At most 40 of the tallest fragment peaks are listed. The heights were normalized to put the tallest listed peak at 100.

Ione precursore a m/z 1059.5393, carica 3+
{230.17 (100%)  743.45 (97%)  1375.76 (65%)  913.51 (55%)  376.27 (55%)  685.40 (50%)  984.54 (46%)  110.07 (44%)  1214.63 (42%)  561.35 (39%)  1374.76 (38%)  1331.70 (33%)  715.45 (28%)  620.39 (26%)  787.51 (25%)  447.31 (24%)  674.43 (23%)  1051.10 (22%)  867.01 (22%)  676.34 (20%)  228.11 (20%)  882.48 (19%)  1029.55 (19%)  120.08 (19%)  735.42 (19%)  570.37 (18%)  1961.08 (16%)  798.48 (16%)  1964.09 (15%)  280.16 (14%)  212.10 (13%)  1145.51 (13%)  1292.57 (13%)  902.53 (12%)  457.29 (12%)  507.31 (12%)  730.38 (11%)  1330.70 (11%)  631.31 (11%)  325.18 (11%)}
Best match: [TMT6plex]-NLLDIDAPVTVC[Carbamidomethyl]GDIHGQFFDLMK[TMT6plex] (0.99)
PTMs: a TMT 6/10/11-plex tag on the N-terminus, carbamidomethylation on C12 and a TMT 6/10/11-plex tag on K24 | Matched intensity: 50% | Backbone bonds with an ion: 14 of 23 | Protein match: Protein phosphatase 3 catalytic subunit alpha (Ppp3ca, P63328) | Taxon: Mus musculus | Precursor neutral mass: 3175.596 Da | Order taken from the database: N1-L2, P8-I15, G17-Q18
Peak annotations:
230.17  intact tag
913.51  b6
376.27  y1
685.40  b4
984.54  b7
110.07  Imm-H
1214.63  y8
620.39  y3
676.34  y9^2
882.48  y5
1029.55  y6
120.08  Imm-F
735.42  y4
570.37  b3
798.48  b5
457.29  b2
507.31  y2

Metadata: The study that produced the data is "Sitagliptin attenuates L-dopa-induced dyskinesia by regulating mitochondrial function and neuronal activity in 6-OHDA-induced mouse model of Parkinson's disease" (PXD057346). Sample from Mus musculus. Sample conditions: run type: fraction series; material: striatum; mixed conditions: vehicle + L-dopa and sitagliptin + L-dopa; fraction: fraction 11. Enzymatic digestion was performed using trypsin. For these measurements the instrument was Orbitrap Exploris 240 and fragmentation was done by HCD.